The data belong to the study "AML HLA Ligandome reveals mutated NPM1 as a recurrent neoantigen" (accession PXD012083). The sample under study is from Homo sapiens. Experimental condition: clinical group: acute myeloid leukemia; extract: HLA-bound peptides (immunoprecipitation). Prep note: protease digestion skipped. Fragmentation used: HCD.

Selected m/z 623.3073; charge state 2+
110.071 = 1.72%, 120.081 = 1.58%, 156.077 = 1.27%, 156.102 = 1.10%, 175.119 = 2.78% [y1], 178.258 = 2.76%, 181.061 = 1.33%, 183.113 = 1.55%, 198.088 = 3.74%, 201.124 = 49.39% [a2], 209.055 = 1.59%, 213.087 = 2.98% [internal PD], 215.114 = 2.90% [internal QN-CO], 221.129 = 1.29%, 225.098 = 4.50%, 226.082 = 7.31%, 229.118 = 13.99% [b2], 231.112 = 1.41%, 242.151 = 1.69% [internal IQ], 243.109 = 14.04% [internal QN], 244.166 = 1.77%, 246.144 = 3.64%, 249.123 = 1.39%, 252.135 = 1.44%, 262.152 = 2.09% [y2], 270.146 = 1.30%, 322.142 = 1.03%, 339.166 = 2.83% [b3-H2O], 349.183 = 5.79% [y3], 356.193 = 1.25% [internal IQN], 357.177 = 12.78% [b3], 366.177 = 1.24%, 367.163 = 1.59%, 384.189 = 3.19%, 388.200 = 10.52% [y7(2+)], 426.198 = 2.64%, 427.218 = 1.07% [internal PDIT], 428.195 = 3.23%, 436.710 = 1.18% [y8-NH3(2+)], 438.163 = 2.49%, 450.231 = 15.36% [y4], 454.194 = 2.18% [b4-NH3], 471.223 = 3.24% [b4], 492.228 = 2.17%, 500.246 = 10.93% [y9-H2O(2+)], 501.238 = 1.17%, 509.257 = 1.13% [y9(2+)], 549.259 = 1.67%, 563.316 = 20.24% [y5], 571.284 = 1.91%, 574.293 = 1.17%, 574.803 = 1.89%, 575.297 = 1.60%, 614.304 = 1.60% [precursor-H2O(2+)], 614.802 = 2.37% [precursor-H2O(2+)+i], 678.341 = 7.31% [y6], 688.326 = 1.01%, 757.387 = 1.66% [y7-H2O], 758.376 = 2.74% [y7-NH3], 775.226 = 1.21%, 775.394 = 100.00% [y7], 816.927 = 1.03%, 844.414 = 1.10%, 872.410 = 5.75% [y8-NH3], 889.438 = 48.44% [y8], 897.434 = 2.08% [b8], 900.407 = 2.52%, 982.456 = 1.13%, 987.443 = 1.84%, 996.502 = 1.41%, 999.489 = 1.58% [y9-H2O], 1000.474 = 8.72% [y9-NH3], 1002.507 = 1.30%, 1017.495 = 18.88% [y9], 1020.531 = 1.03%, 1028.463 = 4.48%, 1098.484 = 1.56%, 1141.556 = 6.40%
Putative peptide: DIQNPDITSSR [firm, 99%]
Formula: C50H84N16O21
Calculated monoisotopic mass: 1244.5997 Da
Precursor mass error: +0.3 ppm
Bond coverage: 9 of 10
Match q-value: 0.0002
Residues the ladder does not order: D1-I2